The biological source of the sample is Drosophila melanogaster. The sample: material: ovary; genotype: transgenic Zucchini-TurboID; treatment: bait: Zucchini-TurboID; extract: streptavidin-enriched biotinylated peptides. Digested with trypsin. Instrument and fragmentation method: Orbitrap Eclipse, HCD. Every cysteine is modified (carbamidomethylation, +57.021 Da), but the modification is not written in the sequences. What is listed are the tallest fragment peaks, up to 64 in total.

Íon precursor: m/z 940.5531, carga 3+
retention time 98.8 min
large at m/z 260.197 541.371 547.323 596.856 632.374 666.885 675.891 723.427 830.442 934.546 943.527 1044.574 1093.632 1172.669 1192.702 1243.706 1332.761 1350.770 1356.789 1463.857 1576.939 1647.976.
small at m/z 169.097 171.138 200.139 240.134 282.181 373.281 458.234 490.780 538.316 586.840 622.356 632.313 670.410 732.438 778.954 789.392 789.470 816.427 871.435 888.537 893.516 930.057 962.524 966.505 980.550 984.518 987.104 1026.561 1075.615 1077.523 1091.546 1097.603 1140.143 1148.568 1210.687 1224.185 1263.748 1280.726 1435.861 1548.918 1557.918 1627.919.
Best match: EALNPRIVSLVASLLAKTICEPALLK
Estimated probability: 0.99
Modified residues: only the fixed ones
Calculated monoisotopic mass: 2818.6354 Da
Error: +0.7 ppm
Bond coverage: 16 of 25
Precursor neutral mass: 2818.637 Da
Order taken from the database: E1-V8, P22-A23, L25-K26
Peak identities:
- int. PA, 169.097
- int. AK, 200.139
- y2, 260.197
- int. PAL, 282.181
- y3, 373.281
- b9++, 490.780
- b10-H2O++, 538.316
- y5, 541.371
- b10++, 547.323
- y10++, 586.840
- b11++, 596.856
- y11++, 622.356
- b12++, 632.374
- b13-H2O++, 666.885
- y6, 670.410
- b13++, 675.891
- b14-H2O++, 723.427
- b14++, 732.438
- y14++, 778.954
- y7, 830.442
- b17++, 888.537
- b8, 893.516
- b18-H2O++, 930.057
- prec-H2O+++, 934.546
- y8, 943.527
- b9, 980.550
- y9-H2O, 1026.561
- y9, 1044.574
- b20++, 1075.615
- b10, 1093.632
- b21++, 1140.143
- y10, 1172.669
- b11, 1192.702
- b23++, 1224.185
- y11, 1243.706
- b12, 1263.748
- b24++, 1280.726
- b13-H2O, 1332.761
- b13, 1350.770
- y12, 1356.789
- a14, 1435.861
- b14, 1463.857
- b15, 1576.939
- b16, 1647.976